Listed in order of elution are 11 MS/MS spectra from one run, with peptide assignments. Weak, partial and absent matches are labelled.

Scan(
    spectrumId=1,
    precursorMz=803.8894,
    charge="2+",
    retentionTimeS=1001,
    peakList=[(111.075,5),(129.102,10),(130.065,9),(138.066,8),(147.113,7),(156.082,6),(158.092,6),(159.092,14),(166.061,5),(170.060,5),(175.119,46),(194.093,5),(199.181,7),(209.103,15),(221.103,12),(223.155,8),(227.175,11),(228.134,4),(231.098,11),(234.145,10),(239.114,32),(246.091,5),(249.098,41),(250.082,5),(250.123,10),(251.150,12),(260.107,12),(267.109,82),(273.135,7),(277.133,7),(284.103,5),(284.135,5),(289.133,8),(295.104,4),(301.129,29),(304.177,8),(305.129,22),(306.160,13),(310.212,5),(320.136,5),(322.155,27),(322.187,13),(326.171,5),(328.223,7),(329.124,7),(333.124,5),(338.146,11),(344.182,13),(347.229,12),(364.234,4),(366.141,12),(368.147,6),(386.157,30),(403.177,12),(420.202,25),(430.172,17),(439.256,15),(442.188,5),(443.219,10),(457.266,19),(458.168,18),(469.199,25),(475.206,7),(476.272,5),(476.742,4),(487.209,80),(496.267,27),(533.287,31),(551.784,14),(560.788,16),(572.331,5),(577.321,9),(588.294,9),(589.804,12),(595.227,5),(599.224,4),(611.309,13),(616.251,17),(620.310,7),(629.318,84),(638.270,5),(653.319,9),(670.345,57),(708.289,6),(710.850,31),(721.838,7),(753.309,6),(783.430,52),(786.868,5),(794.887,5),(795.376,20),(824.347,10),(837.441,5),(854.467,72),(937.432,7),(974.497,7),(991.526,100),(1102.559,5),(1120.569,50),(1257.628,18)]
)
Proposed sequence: WYHEHALHLNMR - 0.99
Calculated monoisotopic mass: 1605.7623 Da
Error: +1.2 ppm
Ion assignments: y8 = 991.53; y10^2 = 629.32; int HE = 267.11; b3 = 487.21; y7 = 854.47; y5 = 670.35; y6 = 783.43; y9 = 1120.57; y1 = 175.12; int HE-H2O = 249.10; int HE-CO = 239.11; y4 = 533.29; y11^2 = 710.85; int YH = 301.13; a2 = 322.16; y8^2 = 496.27; b3-H2O = 469.20; y3 = 420.20; precursor-NH3^2 = 795.38; y10 = 1257.63; b4 = 616.25; int YHE = 430.17; y9^2 = 560.79; int HA = 209.10; y9-H2O^2 = 551.78; imm W = 159.09; int HAL = 322.19; y2 = 306.16; int LH = 251.15; y3-NH3 = 403.18; int EHA = 338.15; b6 = 824.35; y5-NH3 = 653.32; int LH-CO = 223.16; y2-NH3 = 289.13; y10-H2O^2 = 620.31; b7 = 937.43; int HEHA = 475.21; y8-NH3 = 974.50; int YH-CO = 273.14; b5 = 753.31; y1-NH3 = 158.09; precursor-H2O^2 = 794.89; y9-H2O = 1102.56; int EHA-H2O = 320.14; int NM = 246.09; y7-NH3 = 837.44; int LHL = 364.23; int LN = 228.13

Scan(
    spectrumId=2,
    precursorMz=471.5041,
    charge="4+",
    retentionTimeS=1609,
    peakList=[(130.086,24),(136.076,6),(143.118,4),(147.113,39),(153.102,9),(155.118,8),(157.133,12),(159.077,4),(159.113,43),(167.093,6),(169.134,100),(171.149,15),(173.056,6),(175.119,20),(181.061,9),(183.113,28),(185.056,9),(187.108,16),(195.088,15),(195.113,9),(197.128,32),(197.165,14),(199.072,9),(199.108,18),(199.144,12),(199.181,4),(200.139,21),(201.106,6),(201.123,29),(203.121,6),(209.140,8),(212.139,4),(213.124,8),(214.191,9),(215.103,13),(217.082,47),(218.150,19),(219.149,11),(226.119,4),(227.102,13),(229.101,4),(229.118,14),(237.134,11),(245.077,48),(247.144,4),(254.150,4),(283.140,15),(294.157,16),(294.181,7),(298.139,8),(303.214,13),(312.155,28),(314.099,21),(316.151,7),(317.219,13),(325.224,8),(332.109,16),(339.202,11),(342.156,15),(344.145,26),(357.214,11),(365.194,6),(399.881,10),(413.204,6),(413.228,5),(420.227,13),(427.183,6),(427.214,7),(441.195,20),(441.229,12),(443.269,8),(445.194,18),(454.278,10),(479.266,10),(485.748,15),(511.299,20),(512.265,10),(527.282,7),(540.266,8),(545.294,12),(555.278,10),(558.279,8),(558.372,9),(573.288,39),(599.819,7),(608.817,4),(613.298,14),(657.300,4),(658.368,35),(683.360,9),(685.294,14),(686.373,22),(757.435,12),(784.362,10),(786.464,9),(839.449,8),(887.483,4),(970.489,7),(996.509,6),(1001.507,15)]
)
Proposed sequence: KIDSELPVDEVFGHVAK - 0.99
Calculated monoisotopic mass: 1881.9836 Da
Error: +1.9 ppm
Ion assignments: y3^2 = 159.11; b5 = 573.29; y1 = 147.11; y6 = 658.37; y2-NH3 = 201.12; int PVD = 312.16; int VDE = 344.15; y1-NH3 = 130.09; b6 = 686.37; y2-H2O = 200.14; int DSE-H2O = 314.10; y5 = 511.30; int PVDE = 441.20; y2 = 218.15; int IDSE = 445.19; int DSE = 332.11; int GHV = 294.16; y9 = 1001.51; int FGH = 342.16; y3 = 317.22; y7 = 757.44; a5 = 545.29; b3-H2O = 339.20; b3 = 357.21; y11^3 = 399.88; y4 = 454.28; b5-H2O = 555.28; a2 = 214.19; int PVDEV = 540.27; int IDS-H2O = 298.14; int IDS = 316.15; int GHVA = 365.19

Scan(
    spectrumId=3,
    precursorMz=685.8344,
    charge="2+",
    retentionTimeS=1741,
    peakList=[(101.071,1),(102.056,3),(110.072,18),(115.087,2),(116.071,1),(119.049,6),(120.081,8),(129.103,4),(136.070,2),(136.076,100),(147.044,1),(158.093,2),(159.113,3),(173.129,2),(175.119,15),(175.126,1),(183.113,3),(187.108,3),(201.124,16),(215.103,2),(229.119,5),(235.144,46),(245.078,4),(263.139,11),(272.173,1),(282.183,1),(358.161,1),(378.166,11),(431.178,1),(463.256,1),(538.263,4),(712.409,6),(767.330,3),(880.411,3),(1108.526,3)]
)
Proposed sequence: YVDILNDYAER - 0.99
Calculated monoisotopic mass: 1369.6514 Da
Error: +2.1 ppm
Ion assignments: imm Y = 136.08; a2 = 235.14; int DI-CO = 201.12; y1 = 175.12; b3 = 378.17; b2 = 263.14; int DI = 229.12; y4 = 538.26; imm E = 102.06; y7 = 880.41; int VD-CO = 187.11; y6 = 767.33; y9 = 1108.53; y1-NH3 = 158.09; int VD = 215.10

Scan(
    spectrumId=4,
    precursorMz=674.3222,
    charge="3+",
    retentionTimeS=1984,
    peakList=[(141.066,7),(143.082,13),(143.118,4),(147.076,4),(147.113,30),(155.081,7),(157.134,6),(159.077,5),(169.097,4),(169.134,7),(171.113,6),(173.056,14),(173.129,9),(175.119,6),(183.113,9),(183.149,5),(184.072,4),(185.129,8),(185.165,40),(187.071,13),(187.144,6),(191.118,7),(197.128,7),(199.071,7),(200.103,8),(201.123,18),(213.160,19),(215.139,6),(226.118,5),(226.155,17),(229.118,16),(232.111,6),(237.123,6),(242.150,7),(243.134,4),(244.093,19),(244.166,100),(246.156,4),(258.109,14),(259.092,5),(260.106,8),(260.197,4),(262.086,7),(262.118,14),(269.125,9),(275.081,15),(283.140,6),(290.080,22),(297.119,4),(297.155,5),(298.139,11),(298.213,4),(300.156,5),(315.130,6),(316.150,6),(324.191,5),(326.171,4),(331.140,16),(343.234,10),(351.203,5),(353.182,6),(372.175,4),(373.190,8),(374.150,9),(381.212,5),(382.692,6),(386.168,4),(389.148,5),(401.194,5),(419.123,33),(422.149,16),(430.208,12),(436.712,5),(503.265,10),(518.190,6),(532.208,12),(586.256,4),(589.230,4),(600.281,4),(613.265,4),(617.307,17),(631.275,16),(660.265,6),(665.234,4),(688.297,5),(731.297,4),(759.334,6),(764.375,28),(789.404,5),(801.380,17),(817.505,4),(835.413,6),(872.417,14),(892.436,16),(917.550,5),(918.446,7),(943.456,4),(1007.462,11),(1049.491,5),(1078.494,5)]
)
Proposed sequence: IVC(cam)EELGAAADGAFNC(cam)VPK - 0.99
Calculated monoisotopic mass: 2019.9394 Da
Error: +2.7 ppm
Ion assignments: y2 = 244.17; a2 = 185.17; int C(cam)EE = 419.12; y1 = 147.11; y6 = 764.38; b2 = 213.16; int ADG = 244.09; b7 = 801.38; y5 = 617.31; y2-H2O = 226.16; int FNC(cam) = 422.15; y8 = 892.44; b5 = 631.28; b8 = 872.42; int AAD = 258.11; int C(cam)EEL = 532.21; y9 = 1007.46; y3 = 343.23; y4 = 503.27; int NC(cam)V = 374.15; int GAA = 200.10; b3 = 373.19; int LGA = 242.15; int AADG = 315.13; y7 = 835.41; y6^2 = 382.69; int VC(cam)EE = 518.19; y10 = 1078.49; int ELG = 300.16; int VC(cam)E = 389.15; y5-NH3 = 600.28; b9 = 943.46; int EEL = 372.18; b5-H2O = 613.27

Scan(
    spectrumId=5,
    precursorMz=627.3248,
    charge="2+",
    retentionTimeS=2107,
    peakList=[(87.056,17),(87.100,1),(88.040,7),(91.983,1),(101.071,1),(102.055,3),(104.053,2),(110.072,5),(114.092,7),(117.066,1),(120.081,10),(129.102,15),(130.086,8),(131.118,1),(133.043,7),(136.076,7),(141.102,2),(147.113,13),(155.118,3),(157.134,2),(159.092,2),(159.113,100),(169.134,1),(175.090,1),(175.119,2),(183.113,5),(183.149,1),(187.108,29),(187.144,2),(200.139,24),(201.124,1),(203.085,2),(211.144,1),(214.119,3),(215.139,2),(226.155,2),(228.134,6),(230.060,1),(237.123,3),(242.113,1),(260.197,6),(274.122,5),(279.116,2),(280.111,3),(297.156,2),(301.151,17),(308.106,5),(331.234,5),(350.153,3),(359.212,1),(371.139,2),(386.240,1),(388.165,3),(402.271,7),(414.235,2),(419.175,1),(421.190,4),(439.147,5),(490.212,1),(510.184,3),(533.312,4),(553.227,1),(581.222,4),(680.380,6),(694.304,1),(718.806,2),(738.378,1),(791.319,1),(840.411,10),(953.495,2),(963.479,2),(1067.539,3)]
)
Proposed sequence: SVNLC(cam)FMAAIK - 0.99
Calculated monoisotopic mass: 1252.6308 Da
Error: +3.4 ppm
Ion assignments: a2 = 159.11; b2 = 187.11; int NL-CO = 200.14; b3 = 301.15; imm N = 87.06; y1-H2O = 129.10; y1 = 147.11; y7 = 840.41; imm F = 120.08; y1-NH3 = 130.09; y4 = 402.27; imm C(cam) = 133.04; y6 = 680.38; int NL = 228.13; y2 = 260.20; y3 = 331.23; int LC(cam) = 274.12; int C(cam)F = 308.11; int C(cam)FM = 439.15; y5 = 533.31; int LC(cam)F = 421.19; int C(cam)F-CO = 280.11; int FMA = 350.15; int VN = 214.12; int NLC(cam) = 388.17; y9 = 1067.54; int C(cam)FMA = 510.18; imm M = 104.05; b4 = 414.24; int FM = 279.12; int MA = 203.09; y8 = 953.50; int MA-CO = 175.09; a4 = 386.24

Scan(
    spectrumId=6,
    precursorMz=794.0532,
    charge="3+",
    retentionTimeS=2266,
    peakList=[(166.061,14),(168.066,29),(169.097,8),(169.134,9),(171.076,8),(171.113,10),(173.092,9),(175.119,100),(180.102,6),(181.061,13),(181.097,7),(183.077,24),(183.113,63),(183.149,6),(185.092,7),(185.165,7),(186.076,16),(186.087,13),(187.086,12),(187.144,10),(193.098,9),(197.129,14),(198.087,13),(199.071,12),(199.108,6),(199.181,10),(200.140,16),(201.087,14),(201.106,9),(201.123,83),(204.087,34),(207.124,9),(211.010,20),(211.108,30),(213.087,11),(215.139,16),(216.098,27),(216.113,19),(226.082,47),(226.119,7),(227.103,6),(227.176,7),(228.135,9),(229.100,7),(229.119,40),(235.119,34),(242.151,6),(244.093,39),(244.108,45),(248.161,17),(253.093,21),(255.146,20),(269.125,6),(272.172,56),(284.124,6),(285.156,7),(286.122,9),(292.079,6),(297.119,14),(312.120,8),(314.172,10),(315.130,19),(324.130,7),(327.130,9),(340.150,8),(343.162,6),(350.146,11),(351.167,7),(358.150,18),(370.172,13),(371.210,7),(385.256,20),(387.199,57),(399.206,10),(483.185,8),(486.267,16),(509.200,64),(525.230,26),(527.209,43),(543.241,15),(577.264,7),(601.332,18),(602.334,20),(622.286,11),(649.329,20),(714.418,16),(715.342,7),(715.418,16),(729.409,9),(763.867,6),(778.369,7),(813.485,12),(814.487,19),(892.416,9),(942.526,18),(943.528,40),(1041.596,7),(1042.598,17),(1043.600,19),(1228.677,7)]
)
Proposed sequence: (pyro)-QAENTLLTPHDATLNEYVPDR - 0.98
Calculated monoisotopic mass: 2379.1343 Da
Error: +1.5 ppm
Ion assignments: y1 = 175.12; b5-H2O = 509.20; y3 = 387.20; b5 = 527.21; b2 = 183.08; y5 = 649.33; int AEN = 315.13; y4 = 486.27; int AEN-H2O = 297.12; y3-NH3 = 370.17; int PHD = 350.15; b6-H2O = 622.29; y7 = 892.42; b3 = 312.12; y12^2 = 715.34; y6 = 778.37; int HDA = 324.13; y13^2 = 763.87; a3 = 284.12

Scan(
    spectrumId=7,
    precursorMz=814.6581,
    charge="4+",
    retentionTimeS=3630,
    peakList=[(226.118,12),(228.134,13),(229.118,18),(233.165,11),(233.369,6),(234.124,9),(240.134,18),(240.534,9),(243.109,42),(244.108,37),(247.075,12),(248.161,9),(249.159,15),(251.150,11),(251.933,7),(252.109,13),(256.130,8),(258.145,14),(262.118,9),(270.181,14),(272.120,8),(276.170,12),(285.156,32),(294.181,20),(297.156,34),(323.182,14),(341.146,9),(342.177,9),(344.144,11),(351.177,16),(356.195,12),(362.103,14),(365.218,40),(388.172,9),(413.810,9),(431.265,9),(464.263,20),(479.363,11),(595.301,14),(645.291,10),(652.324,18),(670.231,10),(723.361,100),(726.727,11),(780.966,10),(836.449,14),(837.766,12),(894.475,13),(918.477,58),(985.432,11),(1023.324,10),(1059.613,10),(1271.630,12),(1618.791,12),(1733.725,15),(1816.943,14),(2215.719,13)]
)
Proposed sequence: HGGVIMGAIGNAVGLMDDLVGGM(ox)SGLSDLHAFK - 0.50; or HGGVIMGAIGNAVGLM(ox)DDLVGGMSGLSDLHAFK - 0.40
These differ only in where the modification sits.
Ion assignments under the best match: b8 = 723.36; int GNA = 243.11; y3 = 365.22; int IGN = 285.16; y2 = 294.18; b5 = 464.26; b7 = 652.32; int SGL-H2O = 240.13; b4 = 351.18; int MDD = 362.10; a4 = 323.18; b9 = 836.45; b6 = 595.30; int GVI = 270.18; int SGL = 258.15; b3 = 252.11; int AVG = 228.13; y2-H2O = 276.17; int AIGN = 356.20; int DDL = 344.14; int GNAV = 342.18

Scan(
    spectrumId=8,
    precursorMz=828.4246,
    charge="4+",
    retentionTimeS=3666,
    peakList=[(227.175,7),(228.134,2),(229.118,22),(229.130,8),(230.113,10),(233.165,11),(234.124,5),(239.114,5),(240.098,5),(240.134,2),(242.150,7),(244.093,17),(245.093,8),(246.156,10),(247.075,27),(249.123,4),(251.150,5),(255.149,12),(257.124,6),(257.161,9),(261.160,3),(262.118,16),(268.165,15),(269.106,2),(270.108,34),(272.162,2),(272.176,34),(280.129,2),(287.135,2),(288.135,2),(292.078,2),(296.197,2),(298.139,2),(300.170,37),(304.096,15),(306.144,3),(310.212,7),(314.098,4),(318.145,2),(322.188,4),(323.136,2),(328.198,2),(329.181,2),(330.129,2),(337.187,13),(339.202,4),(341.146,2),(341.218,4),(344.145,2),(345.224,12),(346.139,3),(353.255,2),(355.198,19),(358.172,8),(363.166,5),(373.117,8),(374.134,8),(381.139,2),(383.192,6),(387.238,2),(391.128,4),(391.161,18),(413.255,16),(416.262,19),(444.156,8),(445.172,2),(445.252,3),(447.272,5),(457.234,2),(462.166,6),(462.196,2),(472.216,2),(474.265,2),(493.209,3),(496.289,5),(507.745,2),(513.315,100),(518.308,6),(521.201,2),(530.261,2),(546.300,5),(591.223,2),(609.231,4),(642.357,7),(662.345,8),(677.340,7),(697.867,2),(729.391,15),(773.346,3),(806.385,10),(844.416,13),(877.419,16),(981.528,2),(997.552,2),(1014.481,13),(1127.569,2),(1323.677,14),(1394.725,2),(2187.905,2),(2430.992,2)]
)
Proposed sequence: WLILNTQQPDGIFNEFAPVIHAEMTGNVR - 0.90
Calculated monoisotopic mass: 3309.6605 Da
Error: +2.7 ppm
Ion assignments: b2 = 300.17; a2 = 272.18; int PDG = 270.11; int FNE = 391.16; y8 = 877.42; b3 = 413.26; int APV = 268.17; y12 = 1323.68; y9 = 1014.48; y7 = 806.39; y2-NH3 = 257.16; y12^2 = 662.35; int TQQ = 358.17; y6 = 677.34; int PVI = 310.21; int PVIHA = 518.31; int PDGI = 383.19; y5 = 546.30; int PVIH = 447.27; int ILN = 341.22; int IHA = 322.19; y4 = 445.25; int NEFA = 462.20; y10 = 1127.57; int NTQQ = 472.22; b8 = 997.55; int PDGIF = 530.26; int LNT = 329.18; y13^2 = 697.87; y13 = 1394.73; int QPD = 341.15; y9^2 = 507.75

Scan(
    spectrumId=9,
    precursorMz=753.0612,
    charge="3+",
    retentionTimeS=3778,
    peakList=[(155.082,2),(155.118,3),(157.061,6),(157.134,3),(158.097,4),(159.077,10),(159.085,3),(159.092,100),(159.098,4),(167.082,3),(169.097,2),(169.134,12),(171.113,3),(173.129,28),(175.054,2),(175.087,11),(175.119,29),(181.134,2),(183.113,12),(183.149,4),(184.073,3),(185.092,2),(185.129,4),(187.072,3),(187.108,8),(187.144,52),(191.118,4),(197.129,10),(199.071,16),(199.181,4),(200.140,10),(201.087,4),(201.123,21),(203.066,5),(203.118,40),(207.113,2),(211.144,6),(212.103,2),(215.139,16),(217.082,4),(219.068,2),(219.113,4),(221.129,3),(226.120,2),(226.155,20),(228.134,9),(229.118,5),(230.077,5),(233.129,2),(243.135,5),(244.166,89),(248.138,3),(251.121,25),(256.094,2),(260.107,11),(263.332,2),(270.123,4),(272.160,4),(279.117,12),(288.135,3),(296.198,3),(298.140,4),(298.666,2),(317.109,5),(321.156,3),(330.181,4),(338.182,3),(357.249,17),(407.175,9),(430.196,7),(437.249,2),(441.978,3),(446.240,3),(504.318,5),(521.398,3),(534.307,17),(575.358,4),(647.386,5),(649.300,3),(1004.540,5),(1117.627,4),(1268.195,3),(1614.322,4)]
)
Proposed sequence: FMQFSLDTGIISDNIAFLPK - 0.90
Calculated monoisotopic mass: 2256.1500 Da
Error: +5.2 ppm
Ion assignments: y2 = 244.17; a2 = 251.12; y2-H2O = 226.16; y3 = 357.25; b2 = 279.12; b3 = 407.18; int ISDN = 430.20; y9 = 1004.54; int SDN = 317.11; y4 = 504.32; int TGI = 272.16; y10 = 1117.63; y5 = 575.36; int NIAF = 446.24

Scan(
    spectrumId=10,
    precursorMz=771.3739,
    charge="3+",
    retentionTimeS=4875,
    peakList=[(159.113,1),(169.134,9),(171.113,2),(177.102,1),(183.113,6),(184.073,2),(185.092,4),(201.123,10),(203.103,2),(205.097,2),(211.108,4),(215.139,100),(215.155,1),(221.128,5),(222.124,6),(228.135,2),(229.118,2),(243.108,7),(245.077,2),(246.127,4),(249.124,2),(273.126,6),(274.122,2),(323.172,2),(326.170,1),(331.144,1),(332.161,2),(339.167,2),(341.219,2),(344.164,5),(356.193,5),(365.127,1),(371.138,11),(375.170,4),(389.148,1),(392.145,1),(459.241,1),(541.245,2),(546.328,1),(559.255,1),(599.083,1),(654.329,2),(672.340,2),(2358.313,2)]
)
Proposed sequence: EVC(cam)LGIDEFINQITTFGC(cam)PV - 0.90
Calculated monoisotopic mass: 2311.0865 Da
Error: +5.8 ppm
Ion assignments: y2 = 215.14; b3-H2O = 371.14; a2 = 201.12; int NQ = 243.11; int TF-CO = 221.13; int INQ = 356.19; int C(cam)L-CO = 246.13; b2-H2O = 211.11; y3 = 375.17; int TT-H2O = 185.09; int DE = 245.08; int IN = 228.14; b2 = 229.12; b5-H2O = 541.25; int TF = 249.12; int FG = 205.10; int LG = 171.11; b6 = 672.34; int C(cam)L = 274.12; b6-H2O = 654.33; int TT = 203.10; b3 = 389.15; b5 = 559.26; int FGC(cam) = 365.13; int DEF = 392.15; int C(cam)LG = 331.14; int FG-CO = 177.10

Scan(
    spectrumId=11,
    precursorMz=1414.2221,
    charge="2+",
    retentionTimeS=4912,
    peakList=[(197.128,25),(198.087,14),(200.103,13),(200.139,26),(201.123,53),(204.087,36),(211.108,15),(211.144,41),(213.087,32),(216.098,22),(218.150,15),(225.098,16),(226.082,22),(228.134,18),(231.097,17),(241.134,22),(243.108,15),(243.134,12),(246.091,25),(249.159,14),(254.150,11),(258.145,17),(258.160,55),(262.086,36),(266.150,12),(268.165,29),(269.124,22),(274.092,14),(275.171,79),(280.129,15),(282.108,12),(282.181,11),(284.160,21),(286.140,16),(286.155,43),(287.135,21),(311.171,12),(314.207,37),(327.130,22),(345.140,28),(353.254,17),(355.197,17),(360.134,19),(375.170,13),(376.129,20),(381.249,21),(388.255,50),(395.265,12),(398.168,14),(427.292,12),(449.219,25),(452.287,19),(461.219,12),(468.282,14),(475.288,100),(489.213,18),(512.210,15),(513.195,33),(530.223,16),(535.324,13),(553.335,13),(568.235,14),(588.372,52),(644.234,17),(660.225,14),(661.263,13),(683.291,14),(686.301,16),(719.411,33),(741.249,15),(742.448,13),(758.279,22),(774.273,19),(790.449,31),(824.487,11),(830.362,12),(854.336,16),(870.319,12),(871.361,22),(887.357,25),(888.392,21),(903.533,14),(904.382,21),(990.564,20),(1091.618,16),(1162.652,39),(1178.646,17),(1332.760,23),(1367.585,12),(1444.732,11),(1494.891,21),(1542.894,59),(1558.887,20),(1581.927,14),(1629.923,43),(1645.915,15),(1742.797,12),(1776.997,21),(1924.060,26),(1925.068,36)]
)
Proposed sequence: ANTENM(ox)NIFFSPLGIATSLAMLSLGAK - 0.99
Calculated monoisotopic mass: 2826.4296 Da
Error: +0.0 ppm
Ion assignments: y5 = 475.29; y3 = 275.17; y16 = 1542.89; y2-NH3 = 201.12; y6 = 588.37; y4 = 388.26; y17 = 1629.92; y12 = 1162.65; int LSL = 314.21; y19 13C = 1925.07; b5-NH3 = 513.20; y7 = 719.41; y8 = 790.45; int PLG = 268.17; int NTE = 345.14; y2-H2O = 200.14; y19 = 1924.06; b8-NH3 = 887.36; y14 = 1332.76; b3-H2O = 269.12; int NTE-H2O = 327.13; int PLGI = 381.25; y18 = 1777.00; b8 = 904.38; b3 = 287.14; y10 = 990.56; int NM(ox)N = 376.13; int PLGIA = 452.29; b7-NH3 = 774.27; int NM(ox)NI = 489.21; int SPLG = 355.20; y3-NH3 = 258.15; y11 = 1091.62; b5 = 530.22; b5-H2O = 512.21; y2 = 218.15; y9 = 903.53; b4-H2O = 398.17; b6-NH3 = 660.23; int PLGIAT = 553.34; int M(ox)NI = 375.17

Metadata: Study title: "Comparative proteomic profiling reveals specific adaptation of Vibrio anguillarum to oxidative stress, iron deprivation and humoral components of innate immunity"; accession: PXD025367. Conditions of this sample: organism: Vibrio anguillarum. The peptides come from proteins digested with trypsin. Spectra were recorded on Q Exactive using HCD fragmentation.